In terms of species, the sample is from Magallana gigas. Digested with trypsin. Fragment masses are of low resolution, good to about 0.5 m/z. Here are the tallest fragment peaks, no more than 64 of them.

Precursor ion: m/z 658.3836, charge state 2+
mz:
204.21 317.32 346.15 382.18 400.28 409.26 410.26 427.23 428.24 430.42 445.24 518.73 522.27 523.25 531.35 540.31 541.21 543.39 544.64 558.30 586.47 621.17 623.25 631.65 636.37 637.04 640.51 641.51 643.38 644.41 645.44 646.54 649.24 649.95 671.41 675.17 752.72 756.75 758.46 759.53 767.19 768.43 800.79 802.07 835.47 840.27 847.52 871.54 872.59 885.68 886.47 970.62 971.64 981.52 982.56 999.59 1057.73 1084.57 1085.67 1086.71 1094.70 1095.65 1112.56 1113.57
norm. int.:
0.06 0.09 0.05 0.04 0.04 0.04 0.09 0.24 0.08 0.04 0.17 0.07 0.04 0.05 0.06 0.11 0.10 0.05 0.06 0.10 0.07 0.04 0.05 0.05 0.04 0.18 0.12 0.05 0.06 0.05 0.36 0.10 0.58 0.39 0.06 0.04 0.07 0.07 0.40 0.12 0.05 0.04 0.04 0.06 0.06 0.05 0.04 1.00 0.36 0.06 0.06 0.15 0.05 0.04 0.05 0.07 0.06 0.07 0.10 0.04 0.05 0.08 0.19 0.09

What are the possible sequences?
1. SGNSVLINTLIGK	secure

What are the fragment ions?
204.21	y2
317.32	y3
346.15	b4
427.23	b5-H2O
430.42	y4
445.24	b5
531.35	y5
540.31	b6-H2O
558.30	b6
586.47	y11(2+)
643.38	a7
645.44	y6
646.54	y6 iso1
649.24	parent-H2O(2+)
671.41	b7
758.46	y7
759.53	y7 iso1
871.54	y8
872.59	y8 iso1
886.47	b9
970.62	y9
981.52	b10-H2O
982.56	b10-NH3
999.59	b10
1057.73	y10
1094.70	b11-H2O
1095.65	b11-NH3
1112.56	b11
1113.57	b11 iso1

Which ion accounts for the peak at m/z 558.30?
mz=558.30; ion=b6; description=the first 6 residues (SGNSVL), charge 1+

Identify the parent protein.
2-hydroxyacyl-CoA lyase 2 (CGI_10016018, K1QG61), residues 616 to 628; number of other genes with the same peptide: 1.

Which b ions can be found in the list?
b4, b5, b6, b7, b9, b10 and b11.